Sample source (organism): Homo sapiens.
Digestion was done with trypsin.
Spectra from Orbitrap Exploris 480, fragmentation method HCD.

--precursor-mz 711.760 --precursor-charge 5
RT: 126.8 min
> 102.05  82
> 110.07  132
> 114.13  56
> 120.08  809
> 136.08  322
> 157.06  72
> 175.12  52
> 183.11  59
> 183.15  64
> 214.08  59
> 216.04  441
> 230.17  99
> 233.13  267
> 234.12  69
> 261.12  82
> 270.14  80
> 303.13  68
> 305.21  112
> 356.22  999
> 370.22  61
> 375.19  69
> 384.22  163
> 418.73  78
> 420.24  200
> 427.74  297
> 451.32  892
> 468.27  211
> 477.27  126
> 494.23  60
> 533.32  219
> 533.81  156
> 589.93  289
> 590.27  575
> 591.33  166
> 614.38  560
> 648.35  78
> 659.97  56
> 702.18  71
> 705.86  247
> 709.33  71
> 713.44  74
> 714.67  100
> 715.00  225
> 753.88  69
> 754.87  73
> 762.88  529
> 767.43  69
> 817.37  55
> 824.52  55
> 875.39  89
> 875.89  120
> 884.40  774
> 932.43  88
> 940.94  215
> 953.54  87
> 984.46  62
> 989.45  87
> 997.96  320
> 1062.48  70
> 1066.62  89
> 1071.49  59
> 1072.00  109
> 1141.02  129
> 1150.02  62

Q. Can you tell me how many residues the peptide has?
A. Residues: 26.

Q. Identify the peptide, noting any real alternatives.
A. (+304.21)-DLPHSVIDNDNY(+79.97)LNFSSLSSGALPYK(+304.21)
Est. probability: 0.99

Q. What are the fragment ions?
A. 451.32 is y1, 614.38 is y2, 356.22 is y3(2+), 824.52 is y4, 420.24 is b1, 533.32 is b2, 767.43 is b4, 384.22 is b4(2+), 427.74 is b5(2+), 953.54 is b6, 477.27 is b6(2+), 1066.62 is b7, 533.81 is b7(2+), 591.33 is b8(2+), 648.35 is b9(2+), 705.86 is b10(2+), 762.88 is b11(2+), 884.40 is b12(2+), 940.94 is b13(2+), 997.96 is b14(2+), 1071.49 is b15(2+), 418.73 is b5-H2O(2+), 468.27 is b6-H2O(2+), 753.88 is b11-H2O(2+), 875.39 is b12-H2O(2+), 875.89 is b12-NH3(2+), 932.43 is b13-NH3(2+), 989.45 is b14-NH3(2+), 1062.48 is b15-H2O(2+), 1150.02 is b17-NH3(2+), 233.13 is int PY-CO, 261.12 is int PY, 303.13 is int SSGA, 375.19 is int SSLS, 110.07 is immonium H, 120.08 is immonium F, 136.08 is immonium Y, 216.04 is immonium Y(ph), 305.21 is intact tag, 1072.00 is b15(2+) M+1

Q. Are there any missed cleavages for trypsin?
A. Missed cleavages: none.

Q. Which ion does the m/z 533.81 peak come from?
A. m/z 533.81 is identified as b7(2+), representing the first 7 residues (DLPHSVI), charge 2+.